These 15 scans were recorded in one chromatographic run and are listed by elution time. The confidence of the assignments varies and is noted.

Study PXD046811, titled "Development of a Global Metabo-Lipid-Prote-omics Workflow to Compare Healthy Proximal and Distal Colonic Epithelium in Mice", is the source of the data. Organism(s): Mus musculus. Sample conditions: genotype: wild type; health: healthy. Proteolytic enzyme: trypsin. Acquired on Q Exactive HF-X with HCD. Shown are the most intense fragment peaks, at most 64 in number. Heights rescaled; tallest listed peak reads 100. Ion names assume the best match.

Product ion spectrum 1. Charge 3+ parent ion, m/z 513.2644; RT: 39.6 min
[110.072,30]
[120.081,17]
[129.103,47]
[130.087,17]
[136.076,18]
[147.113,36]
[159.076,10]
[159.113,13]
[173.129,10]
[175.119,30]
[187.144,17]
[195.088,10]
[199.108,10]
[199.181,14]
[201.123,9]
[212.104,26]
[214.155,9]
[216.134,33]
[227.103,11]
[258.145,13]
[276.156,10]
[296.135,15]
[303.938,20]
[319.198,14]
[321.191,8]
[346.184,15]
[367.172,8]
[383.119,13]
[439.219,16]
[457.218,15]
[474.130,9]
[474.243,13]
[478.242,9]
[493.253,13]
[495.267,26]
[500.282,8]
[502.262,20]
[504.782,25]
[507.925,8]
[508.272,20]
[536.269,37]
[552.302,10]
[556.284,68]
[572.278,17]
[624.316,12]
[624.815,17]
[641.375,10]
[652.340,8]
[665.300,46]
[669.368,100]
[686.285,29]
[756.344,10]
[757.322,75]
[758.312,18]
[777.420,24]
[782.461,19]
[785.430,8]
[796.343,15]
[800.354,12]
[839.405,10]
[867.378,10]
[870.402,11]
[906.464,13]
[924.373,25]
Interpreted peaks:
175.12 → y_1
346.18 → y_3
474.24 → y_4
756.34 → y_7
556.28 → b_5
669.37 → b_6
782.46 → b_7
457.22 → y_4-NH3
652.34 → b_6-NH3
641.38 → a_6
First choice: NGRVEIIAND(-18.01)QGNR
Conf.: 0.35
Next best: none of these (prob. 0.65)

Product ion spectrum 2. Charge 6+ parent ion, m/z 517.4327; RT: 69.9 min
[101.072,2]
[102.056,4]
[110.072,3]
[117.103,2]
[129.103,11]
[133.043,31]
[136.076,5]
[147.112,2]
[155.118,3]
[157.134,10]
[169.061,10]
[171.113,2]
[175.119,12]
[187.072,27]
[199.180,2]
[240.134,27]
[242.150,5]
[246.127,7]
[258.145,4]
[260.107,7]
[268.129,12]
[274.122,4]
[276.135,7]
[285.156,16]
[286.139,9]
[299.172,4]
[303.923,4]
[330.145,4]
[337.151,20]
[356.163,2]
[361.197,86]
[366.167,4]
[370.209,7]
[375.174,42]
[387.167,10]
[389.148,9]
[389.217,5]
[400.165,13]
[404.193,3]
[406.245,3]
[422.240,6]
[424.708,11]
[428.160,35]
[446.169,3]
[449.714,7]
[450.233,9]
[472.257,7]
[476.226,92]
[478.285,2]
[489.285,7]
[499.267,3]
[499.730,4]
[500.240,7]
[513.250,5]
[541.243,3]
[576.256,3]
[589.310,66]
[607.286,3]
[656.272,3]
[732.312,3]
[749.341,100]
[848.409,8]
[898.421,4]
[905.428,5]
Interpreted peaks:
147.11 → y_1
607.29 → y_5
898.42 → y_8
449.71 → y_8^2
500.24 → y_9^2
905.43 → b_8
129.10 → y_1-H2O
258.15 → y_2-NH3
157.13 → a_2
101.07 → Imm-Q
102.06 → Imm-E
110.07 → Imm-H
133.04 → Imm-C(cam)
136.08 → Imm-Y
First choice: ALSD(-18.01)HHVYLEGTLLKPNMVTPGHAC(+57.02)TQK
Conf.: 0.20
Next best: ALS(-18.01)DHHVYLEGTLLKPNMVTPGHAC(+57.02)TQK (prob. 0.10); none of these (prob. 0.70)

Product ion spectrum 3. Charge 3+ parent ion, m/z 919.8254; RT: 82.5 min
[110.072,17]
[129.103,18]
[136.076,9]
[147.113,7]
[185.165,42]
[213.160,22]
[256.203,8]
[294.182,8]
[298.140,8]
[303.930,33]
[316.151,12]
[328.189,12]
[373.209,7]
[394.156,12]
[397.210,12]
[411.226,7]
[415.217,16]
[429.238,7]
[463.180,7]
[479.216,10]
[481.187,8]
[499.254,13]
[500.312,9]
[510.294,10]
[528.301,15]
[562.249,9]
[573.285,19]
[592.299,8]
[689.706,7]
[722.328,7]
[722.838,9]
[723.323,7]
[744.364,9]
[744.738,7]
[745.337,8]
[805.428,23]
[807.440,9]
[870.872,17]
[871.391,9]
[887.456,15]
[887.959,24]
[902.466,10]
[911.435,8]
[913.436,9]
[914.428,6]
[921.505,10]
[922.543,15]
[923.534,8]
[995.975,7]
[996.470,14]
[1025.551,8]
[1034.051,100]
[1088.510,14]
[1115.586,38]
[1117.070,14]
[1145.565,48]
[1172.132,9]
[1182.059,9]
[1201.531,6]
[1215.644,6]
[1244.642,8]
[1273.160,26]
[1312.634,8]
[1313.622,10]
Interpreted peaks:
147.11 → y_1
294.18 → y_2
805.43 → y_7
1145.57 → y_10
573.29 → y_10^2
1244.64 → y_11
1034.05 → y_19^2
1115.59 → y_20^2
1172.13 → y_21^2
1215.64 → y_22^2
1273.16 → y_23^2
213.16 → b_2
328.19 → b_3
415.22 → b_4
528.30 → b_5
1025.55 → b_19^2
129.10 → y_1-H2O
397.21 → b_4-H2O
510.29 → b_5-H2O
185.17 → a_2
500.31 → a_5
298.14 → internal N(+0.98)SL-H2O
316.15 → internal N(+0.98)SL
479.22 → internal N(+0.98)SLY
499.25 → internal PEGSK
136.08 → Imm-Y
First choice: LVN(+0.98)SLYPEGSKPVKVPENPPSMVFK
Conf.: 0.90
Intensity explained: 56%

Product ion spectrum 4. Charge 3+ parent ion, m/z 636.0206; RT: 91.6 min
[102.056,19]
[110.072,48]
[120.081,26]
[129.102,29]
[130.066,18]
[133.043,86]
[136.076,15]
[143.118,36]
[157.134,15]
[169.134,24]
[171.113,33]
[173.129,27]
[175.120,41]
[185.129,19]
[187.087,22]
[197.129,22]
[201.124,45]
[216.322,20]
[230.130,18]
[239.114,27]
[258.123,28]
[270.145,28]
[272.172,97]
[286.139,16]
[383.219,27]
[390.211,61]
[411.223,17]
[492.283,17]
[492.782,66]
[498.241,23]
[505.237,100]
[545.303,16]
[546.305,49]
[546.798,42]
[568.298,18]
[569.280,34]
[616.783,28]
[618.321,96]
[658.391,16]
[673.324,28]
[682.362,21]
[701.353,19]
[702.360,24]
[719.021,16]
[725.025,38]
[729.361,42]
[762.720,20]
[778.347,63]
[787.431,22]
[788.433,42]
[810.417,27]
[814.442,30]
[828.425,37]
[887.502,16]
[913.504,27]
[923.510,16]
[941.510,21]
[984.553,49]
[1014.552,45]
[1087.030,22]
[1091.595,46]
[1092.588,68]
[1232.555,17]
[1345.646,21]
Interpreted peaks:
175.12 → y_1
383.22 → y_3
498.24 → y_4
569.28 → y_5
682.36 → y_6
1092.59 → y_10
546.80 → y_10^2
201.12 → b_2
270.15 → b_3-H2O
173.13 → a_2
102.06 → Imm-E
110.07 → Imm-H
First choice: ISSVQSIVPALEIAN(+0.98)AHR
Conf.: 0.35
Next best: none of these (prob. 0.65)

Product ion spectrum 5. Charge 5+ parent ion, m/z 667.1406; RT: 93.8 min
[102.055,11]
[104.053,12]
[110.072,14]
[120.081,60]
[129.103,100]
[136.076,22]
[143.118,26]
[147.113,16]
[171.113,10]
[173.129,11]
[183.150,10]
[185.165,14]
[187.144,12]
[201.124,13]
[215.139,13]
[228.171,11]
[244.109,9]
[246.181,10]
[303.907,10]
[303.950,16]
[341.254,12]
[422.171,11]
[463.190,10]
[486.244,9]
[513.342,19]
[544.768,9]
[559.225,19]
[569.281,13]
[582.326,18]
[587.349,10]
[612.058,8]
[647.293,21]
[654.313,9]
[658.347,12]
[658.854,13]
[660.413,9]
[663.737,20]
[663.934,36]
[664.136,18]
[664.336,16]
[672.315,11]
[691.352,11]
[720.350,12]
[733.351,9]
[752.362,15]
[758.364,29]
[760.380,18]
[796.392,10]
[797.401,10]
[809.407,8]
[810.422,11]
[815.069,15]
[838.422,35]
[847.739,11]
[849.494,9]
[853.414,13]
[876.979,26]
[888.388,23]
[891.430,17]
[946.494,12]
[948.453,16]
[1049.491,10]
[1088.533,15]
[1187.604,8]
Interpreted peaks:
147.11 → y_1
422.17 → y_3
559.23 → y_4
672.32 → y_5
888.39 → y_7
228.17 → b_2
341.25 → b_3
513.34 → b_5
660.41 → b_6
946.49 → b_9
129.10 → y_1-H2O
102.06 → Imm-E
110.07 → Imm-H
120.08 → Imm-F
First choice: KVITAFNDGLNHLDSLKGTFASLSELHC(+57.02)DK picked at isotope +1
Conf.: 0.40
Next best: KVITAFNDGLN(+0.98)HLDSLKGTFASLSELHC(+57.02)DK (prob. 0.35); none of these (prob. 0.25)

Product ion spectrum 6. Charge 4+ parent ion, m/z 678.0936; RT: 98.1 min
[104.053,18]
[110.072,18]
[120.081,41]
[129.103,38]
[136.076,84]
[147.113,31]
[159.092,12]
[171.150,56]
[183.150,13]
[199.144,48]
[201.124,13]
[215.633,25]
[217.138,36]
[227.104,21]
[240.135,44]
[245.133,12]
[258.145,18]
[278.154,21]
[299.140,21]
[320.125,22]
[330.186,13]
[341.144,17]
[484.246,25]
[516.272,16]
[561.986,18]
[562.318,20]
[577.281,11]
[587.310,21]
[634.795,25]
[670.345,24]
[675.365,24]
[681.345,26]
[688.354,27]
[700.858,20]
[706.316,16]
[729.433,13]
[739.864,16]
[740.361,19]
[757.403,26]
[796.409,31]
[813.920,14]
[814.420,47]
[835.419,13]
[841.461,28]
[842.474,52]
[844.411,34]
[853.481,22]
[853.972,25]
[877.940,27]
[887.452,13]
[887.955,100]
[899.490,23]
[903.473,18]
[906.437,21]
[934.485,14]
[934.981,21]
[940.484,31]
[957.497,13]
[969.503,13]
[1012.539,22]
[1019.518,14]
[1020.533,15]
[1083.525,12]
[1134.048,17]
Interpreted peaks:
147.11 → y_1
835.42 → y_14^2
940.48 → y_16^2
1083.53 → y_19^2
1134.05 → y_20^2
199.14 → b_2
330.19 → b_3
129.10 → y_1-H2O
740.36 → y_12-H2O^2
171.15 → a_2
104.05 → Imm-M
110.07 → Imm-H
120.08 → Imm-F
First choice: VVMITGDNPLTAC(+57.02)HVAQ(+0.98)ELHFIDK
Conf.: 0.50
Next best: VVMITGDN(+0.98)PLTAC(+57.02)HVAQELHFIDK (prob. 0.20); none of these (prob. 0.30)

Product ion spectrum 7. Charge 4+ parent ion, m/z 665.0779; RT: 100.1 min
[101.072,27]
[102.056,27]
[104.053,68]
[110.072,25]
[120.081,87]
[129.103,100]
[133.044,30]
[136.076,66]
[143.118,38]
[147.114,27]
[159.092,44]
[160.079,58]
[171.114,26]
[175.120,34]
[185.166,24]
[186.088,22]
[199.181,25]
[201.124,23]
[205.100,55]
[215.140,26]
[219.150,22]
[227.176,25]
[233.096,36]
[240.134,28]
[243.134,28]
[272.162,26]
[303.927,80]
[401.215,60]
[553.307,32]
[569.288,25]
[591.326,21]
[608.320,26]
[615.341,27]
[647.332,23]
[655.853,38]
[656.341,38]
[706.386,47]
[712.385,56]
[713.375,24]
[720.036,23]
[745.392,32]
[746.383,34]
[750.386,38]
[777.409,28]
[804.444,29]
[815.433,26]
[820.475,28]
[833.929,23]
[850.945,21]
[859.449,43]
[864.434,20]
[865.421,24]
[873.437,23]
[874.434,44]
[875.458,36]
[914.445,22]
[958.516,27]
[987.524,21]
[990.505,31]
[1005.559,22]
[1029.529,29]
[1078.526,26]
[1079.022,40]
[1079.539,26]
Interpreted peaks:
175.12 → y_1
569.29 → y_4
591.33 → y_10^2
655.85 → y_11^2
712.39 → y_12^2
914.45 → y_15^2
1079.02 → y_18^2
647.33 → y_11-NH3^2
240.13 → b_2-H2O
102.06 → a_1
101.07 → Imm-Q
110.07 → Imm-H
133.04 → Imm-C(cam)
First choice: EKEITDLC(+57.02)N(+0.98)ELESLKNAVEHQR picked at isotope +1
Conf.: 0.75
Next best: EKEITDLC(+57.02)NELESLKNAVEHQR picked at isotope +2 (prob. 0.10); none of these (prob. 0.15)

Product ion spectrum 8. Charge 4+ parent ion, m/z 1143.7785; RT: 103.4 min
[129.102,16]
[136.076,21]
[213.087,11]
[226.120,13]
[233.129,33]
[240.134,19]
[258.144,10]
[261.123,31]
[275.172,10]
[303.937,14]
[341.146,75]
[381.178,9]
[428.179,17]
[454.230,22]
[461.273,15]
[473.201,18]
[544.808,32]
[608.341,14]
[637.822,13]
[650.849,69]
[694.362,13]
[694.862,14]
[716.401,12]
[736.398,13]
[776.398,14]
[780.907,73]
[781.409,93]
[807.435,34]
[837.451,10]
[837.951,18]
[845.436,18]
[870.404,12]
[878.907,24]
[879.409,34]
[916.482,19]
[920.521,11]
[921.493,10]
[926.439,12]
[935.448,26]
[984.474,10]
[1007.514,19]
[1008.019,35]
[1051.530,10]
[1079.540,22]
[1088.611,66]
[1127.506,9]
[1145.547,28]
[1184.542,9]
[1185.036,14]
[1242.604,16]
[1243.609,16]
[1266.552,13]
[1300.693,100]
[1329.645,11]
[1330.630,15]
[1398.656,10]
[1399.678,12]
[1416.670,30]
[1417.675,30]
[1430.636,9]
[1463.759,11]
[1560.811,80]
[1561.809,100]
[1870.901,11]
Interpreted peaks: no ion series assigned
First choice: unassigned

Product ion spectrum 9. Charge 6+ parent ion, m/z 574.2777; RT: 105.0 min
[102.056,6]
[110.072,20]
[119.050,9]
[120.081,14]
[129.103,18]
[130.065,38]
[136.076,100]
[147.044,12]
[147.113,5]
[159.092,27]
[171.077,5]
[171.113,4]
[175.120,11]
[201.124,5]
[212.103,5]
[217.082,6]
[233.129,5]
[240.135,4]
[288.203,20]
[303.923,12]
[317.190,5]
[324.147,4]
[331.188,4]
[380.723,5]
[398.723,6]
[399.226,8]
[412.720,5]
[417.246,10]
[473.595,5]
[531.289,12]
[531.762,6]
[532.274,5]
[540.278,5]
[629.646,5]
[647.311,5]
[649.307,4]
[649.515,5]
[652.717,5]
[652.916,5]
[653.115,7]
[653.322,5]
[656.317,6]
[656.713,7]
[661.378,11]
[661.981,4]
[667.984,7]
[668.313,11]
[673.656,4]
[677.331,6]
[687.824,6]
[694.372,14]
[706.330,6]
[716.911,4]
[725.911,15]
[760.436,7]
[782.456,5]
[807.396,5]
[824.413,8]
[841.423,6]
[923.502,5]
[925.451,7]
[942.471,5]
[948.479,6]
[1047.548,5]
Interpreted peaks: no ion series assigned
First choice: no confident match

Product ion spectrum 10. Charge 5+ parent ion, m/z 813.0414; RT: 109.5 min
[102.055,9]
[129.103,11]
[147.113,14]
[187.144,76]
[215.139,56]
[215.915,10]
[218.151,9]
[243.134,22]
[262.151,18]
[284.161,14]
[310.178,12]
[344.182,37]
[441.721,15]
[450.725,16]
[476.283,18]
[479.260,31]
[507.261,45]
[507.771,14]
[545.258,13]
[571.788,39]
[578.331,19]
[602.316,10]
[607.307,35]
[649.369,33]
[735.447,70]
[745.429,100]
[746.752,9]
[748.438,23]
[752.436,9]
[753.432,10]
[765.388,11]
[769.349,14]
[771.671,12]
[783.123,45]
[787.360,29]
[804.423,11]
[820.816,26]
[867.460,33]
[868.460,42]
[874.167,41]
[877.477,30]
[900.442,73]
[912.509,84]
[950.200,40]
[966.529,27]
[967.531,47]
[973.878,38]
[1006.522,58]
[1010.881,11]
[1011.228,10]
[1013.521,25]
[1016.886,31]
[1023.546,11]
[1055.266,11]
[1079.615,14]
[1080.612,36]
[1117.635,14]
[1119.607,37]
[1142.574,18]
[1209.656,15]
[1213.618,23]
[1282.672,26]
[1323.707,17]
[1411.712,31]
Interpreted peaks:
147.11 → y_1
310.18 → y_2
735.45 → y_12^2
1117.64 → y_19^2
745.43 → y_19^3
783.12 → y_20^3
820.82 → y_21^3
874.17 → y_22^3
912.51 → y_23^3
950.20 → y_24^3
973.88 → y_25^3
1016.89 → y_26^3
787.36 → b_9
900.44 → b_10
450.73 → b_10^2
1013.52 → b_11
507.26 → b_11^2
1142.57 → b_12
571.79 → b_12^2
1213.62 → b_13
607.31 → b_13^2
129.10 → y_1-H2O
769.35 → b_9-H2O
441.72 → b_10-H2O^2
187.14 → internal TL-CO
215.14 → internal TL
243.13 → internal LE
102.06 → Imm-E
First choice: KD(-18.01)GSASGTTLLEALDC(+57.02)ILPPTRPTDKPLRLPLQDVYK
Conf.: 0.10
Next best: KDGSASGT(-18.01)TLLEALDC(+57.02)ILPPTRPTDKPLRLPLQDVYK (prob. 0.10); KDGSASGTT(-18.01)LLEALDC(+57.02)ILPPTRPTDKPLRLPLQDVYK (prob. 0.10); KDGS(-18.01)ASGTTLLEALDC(+57.02)ILPPTRPTDKPLRLPLQDVYK (prob. 0.05); none of these (prob. 0.65)

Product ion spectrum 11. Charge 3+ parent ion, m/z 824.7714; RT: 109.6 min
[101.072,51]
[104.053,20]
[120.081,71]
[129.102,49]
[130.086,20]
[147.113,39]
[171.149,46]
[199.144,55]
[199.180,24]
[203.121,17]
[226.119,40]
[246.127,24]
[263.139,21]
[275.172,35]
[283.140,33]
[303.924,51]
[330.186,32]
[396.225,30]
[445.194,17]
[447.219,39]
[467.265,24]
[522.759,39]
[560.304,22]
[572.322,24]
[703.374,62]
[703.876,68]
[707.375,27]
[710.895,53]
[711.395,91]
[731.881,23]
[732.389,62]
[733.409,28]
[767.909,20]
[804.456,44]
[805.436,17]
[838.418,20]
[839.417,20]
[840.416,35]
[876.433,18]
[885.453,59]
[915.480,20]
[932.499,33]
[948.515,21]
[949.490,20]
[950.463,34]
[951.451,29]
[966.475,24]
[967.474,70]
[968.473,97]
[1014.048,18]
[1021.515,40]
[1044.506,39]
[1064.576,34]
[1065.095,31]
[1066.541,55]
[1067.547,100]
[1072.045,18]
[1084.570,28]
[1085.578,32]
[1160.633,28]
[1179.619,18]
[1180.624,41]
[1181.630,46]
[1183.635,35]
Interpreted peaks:
147.11 → y_1
733.41 → y_6
804.46 → y_7
932.50 → y_8
1160.63 → y_10
1014.05 → y_17^2
1064.58 → y_18^2
445.19 → b_4
1084.57 → b_9
1183.64 → b_10
129.10 → y_1-H2O
130.09 → y_1-NH3
915.48 → y_8-NH3
948.52 → y_16-H2O^2
1066.54 → b_9-H2O
1067.55 → b_9-NH3
101.07 → Imm-Q
1085.58 → b_9+i
First choice: DDITLLRQEVQDLQASLKEEK picked at isotope +1
Conf.: 0.90
Intensity explained: 27%

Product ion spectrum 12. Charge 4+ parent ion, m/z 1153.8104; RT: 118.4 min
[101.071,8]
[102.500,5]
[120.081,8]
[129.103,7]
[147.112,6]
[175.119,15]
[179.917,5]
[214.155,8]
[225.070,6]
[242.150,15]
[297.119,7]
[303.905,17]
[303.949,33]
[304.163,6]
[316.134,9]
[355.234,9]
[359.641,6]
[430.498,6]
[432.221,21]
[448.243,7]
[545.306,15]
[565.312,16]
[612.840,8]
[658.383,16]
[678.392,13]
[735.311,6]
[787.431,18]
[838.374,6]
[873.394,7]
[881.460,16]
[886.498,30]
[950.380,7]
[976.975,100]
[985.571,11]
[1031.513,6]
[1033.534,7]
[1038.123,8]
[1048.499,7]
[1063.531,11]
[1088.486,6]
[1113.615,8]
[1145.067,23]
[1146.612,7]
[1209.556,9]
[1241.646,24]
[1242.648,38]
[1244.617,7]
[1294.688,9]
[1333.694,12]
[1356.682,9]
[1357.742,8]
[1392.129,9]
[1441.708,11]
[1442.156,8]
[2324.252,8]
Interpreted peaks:
175.12 → y_1
304.16 → y_2
432.22 → y_3
545.31 → y_4
658.38 → y_5
787.43 → y_6
886.50 → y_7
985.57 → y_8
1113.62 → y_9
612.84 → y_10-NH3^2
1209.56 → b_11-H2O
355.23 → internal LLQ
101.07 → Imm-Q
120.08 → Imm-F
First choice: GFTGIDSEYEKPEAPELVLKTDSC(+57.02)DVNDC(+57.02)VQQVVELLQER picked at isotope +2
Conf.: 0.55
Next best: none of these (prob. 0.45)

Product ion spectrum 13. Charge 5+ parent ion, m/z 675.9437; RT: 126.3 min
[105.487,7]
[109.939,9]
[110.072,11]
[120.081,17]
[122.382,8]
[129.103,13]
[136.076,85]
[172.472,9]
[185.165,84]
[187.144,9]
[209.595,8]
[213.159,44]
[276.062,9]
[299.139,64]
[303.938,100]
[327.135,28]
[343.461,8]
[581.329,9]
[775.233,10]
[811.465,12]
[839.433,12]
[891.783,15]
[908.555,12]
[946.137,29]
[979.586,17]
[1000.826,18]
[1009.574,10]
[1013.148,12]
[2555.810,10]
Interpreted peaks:
581.33 → y_5
908.56 → y_8
979.59 → y_9
1009.57 → y_18^2
891.78 → y_24^3
946.14 → y_25^3
213.16 → b_2
129.10 → y_1-H2O
185.17 → a_2
299.14 → internal YY-CO
327.14 → internal YY
110.07 → Imm-H
120.08 → Imm-F
136.08 → Imm-Y
First choice: IVYYYC(+57.02)DADGHFHLIDGDKIATLISSFLK picked at isotope +1
Conf.: 0.90
Intensity explained: 64%

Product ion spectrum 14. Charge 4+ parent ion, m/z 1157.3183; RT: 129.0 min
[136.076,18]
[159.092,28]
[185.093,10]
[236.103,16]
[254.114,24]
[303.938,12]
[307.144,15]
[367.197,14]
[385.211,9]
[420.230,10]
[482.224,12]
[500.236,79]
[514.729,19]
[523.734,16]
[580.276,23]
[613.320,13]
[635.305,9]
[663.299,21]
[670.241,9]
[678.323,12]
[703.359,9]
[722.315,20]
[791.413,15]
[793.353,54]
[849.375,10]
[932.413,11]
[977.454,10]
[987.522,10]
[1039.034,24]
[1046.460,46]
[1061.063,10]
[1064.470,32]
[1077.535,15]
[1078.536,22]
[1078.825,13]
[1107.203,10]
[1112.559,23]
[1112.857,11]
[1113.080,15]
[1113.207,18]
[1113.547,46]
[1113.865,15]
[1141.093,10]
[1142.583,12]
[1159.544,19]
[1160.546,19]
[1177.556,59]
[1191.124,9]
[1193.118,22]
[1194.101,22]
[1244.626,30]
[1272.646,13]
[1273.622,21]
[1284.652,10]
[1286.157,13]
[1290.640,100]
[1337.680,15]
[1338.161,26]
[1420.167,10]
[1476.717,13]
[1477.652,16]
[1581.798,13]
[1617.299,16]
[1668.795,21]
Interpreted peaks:
307.14 → y_2
420.23 → y_3
1581.80 → y_13
791.41 → y_13^2
1039.03 → y_18^2
1112.56 → y_19^2
1194.10 → y_20^2
1244.63 → y_21^2
1337.68 → y_22^2
1476.72 → y_24^2
1668.80 → y_28^2
678.32 → b_6
793.35 → b_7
977.45 → b_9
1064.47 → b_10
1177.56 → b_11
1290.64 → b_12
1046.46 → b_10-H2O
1159.54 → b_11-H2O
1160.55 → b_11-NH3
1272.65 → b_12-H2O
1273.62 → b_12-NH3
185.09 → internal PS
385.21 → internal PSSL
500.24 → internal PSSLD
663.30 → internal PSSLDY
722.32 → internal PFTNFD
136.08 → Imm-Y
159.09 → Imm-W
First choice: APFTNFDPSSLLPSSLDYWTYFGSLTHP(+15.99)PLHESVTWVIC(+57.02)K
Conf.: 0.20
Next best: APFTNFDPSSLLPSSLDYWTYFGSLTHPP(+15.99)LHESVTWVIC(+57.02)K (prob. 0.20); none of these (prob. 0.60)

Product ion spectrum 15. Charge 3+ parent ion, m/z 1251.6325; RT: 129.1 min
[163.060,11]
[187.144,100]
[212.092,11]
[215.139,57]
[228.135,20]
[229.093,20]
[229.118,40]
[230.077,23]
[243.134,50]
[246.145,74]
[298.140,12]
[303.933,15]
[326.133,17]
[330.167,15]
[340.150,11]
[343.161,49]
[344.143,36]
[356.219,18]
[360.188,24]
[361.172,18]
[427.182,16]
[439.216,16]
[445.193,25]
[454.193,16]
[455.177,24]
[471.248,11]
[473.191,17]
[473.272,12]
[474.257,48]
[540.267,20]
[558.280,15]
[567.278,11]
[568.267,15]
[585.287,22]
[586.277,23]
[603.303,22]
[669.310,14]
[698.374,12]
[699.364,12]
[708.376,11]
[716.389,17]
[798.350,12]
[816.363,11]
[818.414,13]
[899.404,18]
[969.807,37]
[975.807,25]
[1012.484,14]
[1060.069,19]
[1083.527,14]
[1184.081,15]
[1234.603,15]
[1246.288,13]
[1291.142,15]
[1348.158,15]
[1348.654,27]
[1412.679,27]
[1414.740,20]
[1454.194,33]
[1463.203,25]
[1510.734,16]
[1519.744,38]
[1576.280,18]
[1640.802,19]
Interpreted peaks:
246.15 → y_2
360.19 → y_3
473.27 → y_4
215.14 → b_2
330.17 → b_3
445.19 → b_4
558.28 → b_5
816.36 → b_7
1184.08 → b_21^2
1234.60 → b_22^2
1291.14 → b_23^2
1348.65 → b_24^2
1412.68 → b_25^2
1463.20 → b_26^2
1519.74 → b_27^2
1576.28 → b_28^2
1640.80 → b_29^2
228.14 → y_2-H2O
229.12 → y_2-NH3
343.16 → y_3-NH3
585.29 → y_5-NH3
698.37 → y_6-NH3
427.18 → b_4-H2O
540.27 → b_5-H2O
669.31 → b_6-H2O
798.35 → b_7-H2O
899.40 → b_8-H2O
1012.48 → b_9-H2O
1083.53 → b_10-H2O
1454.19 → b_26-H2O^2
1510.73 → b_27-H2O^2
187.14 → a_2
229.09 → internal NN
243.13 → internal LE
356.22 → internal LLE
473.19 → internal DDLE
First choice: TIDDLEETLASAKEEN(+0.98)VEIHQTLDQTLLELNNL
Conf.: 0.85
Next best: TIDDLEETLASAKEENVEIHQ(+0.98)TLDQTLLELNNL (prob. 0.10)
Intensity explained: 64%